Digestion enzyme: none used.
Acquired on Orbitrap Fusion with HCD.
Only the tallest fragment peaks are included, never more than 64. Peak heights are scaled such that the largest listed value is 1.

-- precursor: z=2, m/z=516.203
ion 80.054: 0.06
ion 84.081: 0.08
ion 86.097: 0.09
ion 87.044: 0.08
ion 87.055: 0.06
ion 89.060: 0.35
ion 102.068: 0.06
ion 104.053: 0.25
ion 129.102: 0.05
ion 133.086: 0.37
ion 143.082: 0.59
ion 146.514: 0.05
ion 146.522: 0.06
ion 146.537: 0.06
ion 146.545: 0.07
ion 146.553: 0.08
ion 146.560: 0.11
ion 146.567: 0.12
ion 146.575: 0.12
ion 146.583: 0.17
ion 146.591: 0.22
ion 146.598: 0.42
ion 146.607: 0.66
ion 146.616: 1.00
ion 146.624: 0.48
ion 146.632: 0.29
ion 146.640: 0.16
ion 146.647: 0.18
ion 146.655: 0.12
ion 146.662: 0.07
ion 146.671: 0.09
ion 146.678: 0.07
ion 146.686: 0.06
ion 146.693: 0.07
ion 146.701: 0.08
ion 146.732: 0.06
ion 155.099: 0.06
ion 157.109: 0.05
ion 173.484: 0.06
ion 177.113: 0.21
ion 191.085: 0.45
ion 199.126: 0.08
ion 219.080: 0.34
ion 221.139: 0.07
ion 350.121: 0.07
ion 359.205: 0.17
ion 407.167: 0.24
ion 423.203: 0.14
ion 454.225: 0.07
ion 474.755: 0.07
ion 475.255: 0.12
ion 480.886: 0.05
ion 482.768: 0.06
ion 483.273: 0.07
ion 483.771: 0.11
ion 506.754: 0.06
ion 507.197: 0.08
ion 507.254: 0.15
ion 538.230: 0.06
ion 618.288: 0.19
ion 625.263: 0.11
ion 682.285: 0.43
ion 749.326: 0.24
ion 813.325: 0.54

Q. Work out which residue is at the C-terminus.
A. It is threonine (T).

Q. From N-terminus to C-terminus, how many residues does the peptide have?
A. 9 amino acid residues.

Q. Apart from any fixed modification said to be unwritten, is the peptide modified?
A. Yes, oxidation on M7.

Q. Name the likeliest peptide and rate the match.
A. SMMGSDM[+15.9949]RT
Certainty: 0.99

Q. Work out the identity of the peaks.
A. 423.20 = y3 | 538.23 = y4 | 625.26 = y5 | 682.29 = y6 | 813.33 = y7 | 407.17 = y7 2+ | 219.08 = b2 | 350.12 = b3 | 359.21 = y3-CH4SO | 618.29 = y6-CH4SO | 749.33 = y7-CH4SO | 191.09 = a2 | 507.20 = precursor-H2O 2+ | 104.05 = immonium M

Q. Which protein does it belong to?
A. Splicing factor, proline- and glutamine-rich (SFPQ, P23246), residues 656 to 664.

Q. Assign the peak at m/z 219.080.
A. You are looking at b2 at m/z 219.080, which corresponds to the first 2 residues (SM), charge 1+.

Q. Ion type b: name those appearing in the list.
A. b2 and b3.